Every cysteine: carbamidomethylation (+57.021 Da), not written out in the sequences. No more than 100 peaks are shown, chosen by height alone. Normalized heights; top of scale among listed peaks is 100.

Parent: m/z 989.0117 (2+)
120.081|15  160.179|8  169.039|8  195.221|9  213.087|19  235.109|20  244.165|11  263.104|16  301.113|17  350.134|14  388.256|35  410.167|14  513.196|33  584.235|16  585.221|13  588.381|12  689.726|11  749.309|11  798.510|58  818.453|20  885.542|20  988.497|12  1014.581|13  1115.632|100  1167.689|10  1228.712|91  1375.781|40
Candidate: ETANDAFLTESPLSILQK
Probability correct: 0.90
Chemical formula: C87H141N21O31
Error: -0.7 ppm
Intensity explained: 76%
Source protein: Esterase FE4-like (LOC113492818, A0A7E5VDE7)
Location: 306-323
Order not fixed by the main ion series: E1-A6, P12-L13, S14-I15, L16-K18
Fragment assignments: 120.081 = Imm-F | 213.087 = b_2-H2O | 301.113 = internal AND | 388.256 = y_3 | 513.196 = b_5-H2O | 584.235 = b_6-H2O | 585.221 = b_6-NH3 | 588.381 = y_5 | 749.309 = b_7 | 798.510 = y_7 | 885.542 = y_8 | 1014.581 = y_9 | 1115.632 = y_10 | 1228.712 = y_11 | 1375.781 = y_12

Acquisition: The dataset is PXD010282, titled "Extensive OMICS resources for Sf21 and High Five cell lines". Species listed for the study: Spodoptera frugiperda and Trichoplusia ni. Sample details: strain: High Five; material: cells; extract: tryptic peptides, high pH reversed-phase prefractionated; method: MaxQuant Andromeda peak list, HCD FTMS. Proteolytic enzyme: trypsin. Note that fragments of known charge are reported as if singly charged.